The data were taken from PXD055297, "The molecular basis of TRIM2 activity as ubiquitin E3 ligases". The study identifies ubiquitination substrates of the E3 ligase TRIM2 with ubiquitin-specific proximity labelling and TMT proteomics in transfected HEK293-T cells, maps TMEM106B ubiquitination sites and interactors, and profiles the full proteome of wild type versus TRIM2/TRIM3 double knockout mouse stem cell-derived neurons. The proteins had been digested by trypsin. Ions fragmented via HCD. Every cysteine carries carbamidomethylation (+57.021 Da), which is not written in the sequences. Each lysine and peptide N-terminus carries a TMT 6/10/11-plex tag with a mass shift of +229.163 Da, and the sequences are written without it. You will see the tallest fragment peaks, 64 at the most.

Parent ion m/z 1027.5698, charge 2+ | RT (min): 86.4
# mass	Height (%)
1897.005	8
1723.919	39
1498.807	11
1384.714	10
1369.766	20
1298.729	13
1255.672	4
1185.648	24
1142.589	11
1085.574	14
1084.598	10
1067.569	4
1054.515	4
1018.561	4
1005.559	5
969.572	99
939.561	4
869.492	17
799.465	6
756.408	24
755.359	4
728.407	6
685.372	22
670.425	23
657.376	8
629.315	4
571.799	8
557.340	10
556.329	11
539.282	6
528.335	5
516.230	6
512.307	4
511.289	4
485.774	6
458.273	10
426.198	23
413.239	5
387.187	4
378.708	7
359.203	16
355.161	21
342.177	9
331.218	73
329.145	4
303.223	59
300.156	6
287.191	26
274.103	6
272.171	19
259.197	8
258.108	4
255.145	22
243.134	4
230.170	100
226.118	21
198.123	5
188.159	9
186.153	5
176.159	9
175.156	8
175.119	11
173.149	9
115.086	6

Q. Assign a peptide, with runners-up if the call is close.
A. TPQEAITDGLEIVVSPR (99%)

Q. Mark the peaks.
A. 175.119 [y1], 272.171 [y2], 359.203 [y3], 458.273 [y4], 557.340 [y5], 670.425 [y6], 799.465 [y7], 969.572 [y9], 1084.598 [y10], 1185.648 [y11], 1298.729 [y12], 1369.766 [y13], 1498.807 [y14], 1723.919 [y16], 331.218 [b1], 556.329 [b3], 685.372 [b4], 756.408 [b5], 869.492 [b6], 1085.574 [b8], 1142.589 [b9], 1255.672 [b10], 1384.714 [b11], 255.145 [y2-NH3], 342.177 [y3-NH3], 303.223 [a1], 528.335 [a3], 657.376 [a4], 1018.561 [p-H2O²⁺], 198.123 [PQ-CO internal], 226.118 [PQ internal], 243.134 [LE internal], 258.108 [QE internal], 274.103 [TDG internal], 300.156 [GLE internal], 329.145 [QEA internal], 355.161 [PQE internal], 387.187 [ITDG internal], 413.239 [GLEI internal], 426.198 [PQEA internal], 539.282 [PQEAI internal], 230.170 [whole tag]

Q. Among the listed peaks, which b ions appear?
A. b1, b3, b4, b5, b6, b8, b9, b10 and b11.

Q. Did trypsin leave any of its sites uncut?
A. It has none.

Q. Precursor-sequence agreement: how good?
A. We calculate m/z 1027.5702, so the error is -0.4 ppm.